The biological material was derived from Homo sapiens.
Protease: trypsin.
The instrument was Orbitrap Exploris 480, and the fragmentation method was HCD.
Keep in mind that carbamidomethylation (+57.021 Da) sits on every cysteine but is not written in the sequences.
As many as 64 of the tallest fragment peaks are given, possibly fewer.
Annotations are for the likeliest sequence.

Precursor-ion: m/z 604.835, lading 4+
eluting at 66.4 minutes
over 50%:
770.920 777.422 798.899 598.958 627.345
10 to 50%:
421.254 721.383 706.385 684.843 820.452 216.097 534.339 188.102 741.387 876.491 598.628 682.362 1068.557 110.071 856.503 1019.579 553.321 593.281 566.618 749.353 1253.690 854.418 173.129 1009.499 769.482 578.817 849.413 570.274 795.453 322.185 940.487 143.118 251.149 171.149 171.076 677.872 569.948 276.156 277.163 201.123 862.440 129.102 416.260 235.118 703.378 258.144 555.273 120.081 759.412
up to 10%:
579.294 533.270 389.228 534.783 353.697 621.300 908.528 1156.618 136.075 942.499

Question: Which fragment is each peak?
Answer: 276.156 y_2 +EK, 769.482 y_7, 856.503 y_8 +S, 1019.579 y_9 +Y, 1156.618 y_10 +H, 578.817 y_10^2, 1253.690 y_11 +P, 627.345 y_11^2, 677.872 y_12^2 +T, 721.383 y_13^2 +S, 770.920 y_14^2 +V, 820.452 y_15^2 +V, 251.149 b_2 +HL, 322.185 b_3 +A, 421.254 b_4 +V, 534.339 b_5 +L, 706.385 b_7 +N[Deamidated]G, 353.697 b_7^2, 777.422 b_8 +A, 876.491 b_9 +V, 129.102 y_1-H2O, 258.144 y_2-H2O, 759.412 b_8-H2O, 235.118 internal PH, 110.071 immonium H, 136.075 immonium Y

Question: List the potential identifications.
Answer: HLAVLN[Deamidated]GAVVSTPHYSPGLLIEK
Estimated probability: 95%

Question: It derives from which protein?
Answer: Mucin-2 (MUC2, Q02817), residues 108 to 130.

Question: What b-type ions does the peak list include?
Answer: b2, b3, b4, b5, b7, b8 and b9.

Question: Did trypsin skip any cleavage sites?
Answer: None were missed.